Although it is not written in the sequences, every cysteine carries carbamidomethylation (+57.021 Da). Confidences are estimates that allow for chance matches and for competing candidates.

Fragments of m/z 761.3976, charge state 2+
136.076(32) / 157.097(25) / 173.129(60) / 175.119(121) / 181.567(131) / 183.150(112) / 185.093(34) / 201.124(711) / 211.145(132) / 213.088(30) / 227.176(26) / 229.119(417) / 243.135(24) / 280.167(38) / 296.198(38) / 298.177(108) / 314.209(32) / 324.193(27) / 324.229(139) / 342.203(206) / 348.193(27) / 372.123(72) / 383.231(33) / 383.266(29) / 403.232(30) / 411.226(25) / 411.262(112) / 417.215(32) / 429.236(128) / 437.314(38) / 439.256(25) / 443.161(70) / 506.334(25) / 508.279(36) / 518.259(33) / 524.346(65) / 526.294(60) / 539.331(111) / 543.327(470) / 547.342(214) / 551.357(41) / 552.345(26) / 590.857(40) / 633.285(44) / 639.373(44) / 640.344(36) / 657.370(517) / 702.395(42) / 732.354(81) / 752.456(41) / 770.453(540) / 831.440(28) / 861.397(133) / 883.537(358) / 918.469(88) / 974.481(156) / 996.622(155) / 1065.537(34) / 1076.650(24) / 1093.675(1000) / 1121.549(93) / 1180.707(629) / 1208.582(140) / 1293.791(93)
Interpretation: LSISFLEVDDIDR
How sure: 0.99
Elemental formula: C67H108N16O24
Theoretical neutral mass: 1520.7722 Da
Taxon: Saccharomyces cerevisiae
Observed mass: 1520.781 Da
Order not fixed by the main ion series: L1-S2, I11-D12
Interpreted peaks: [(173.129, "a2"), (175.119, "y1"), (201.124, "b2"), (296.198, "b3-H2O"), (314.209, "b3"), (324.193, "internal LEV-H2O"), (342.203, "internal LEV"), (348.193, "internal ISF"), (383.231, "b4-H2O"), (403.232, "y3"), (518.259, "y4"), (633.285, "y5"), (732.354, "y6"), (861.397, "y7"), (974.481, "y8"), (1121.549, "y9"), (1208.582, "y10")]

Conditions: organism=Saccharomyces cerevisiae. Enzyme used for proteolysis: trypsin. Instrument = Orbitrap Eclipse; fragmentation = HCD.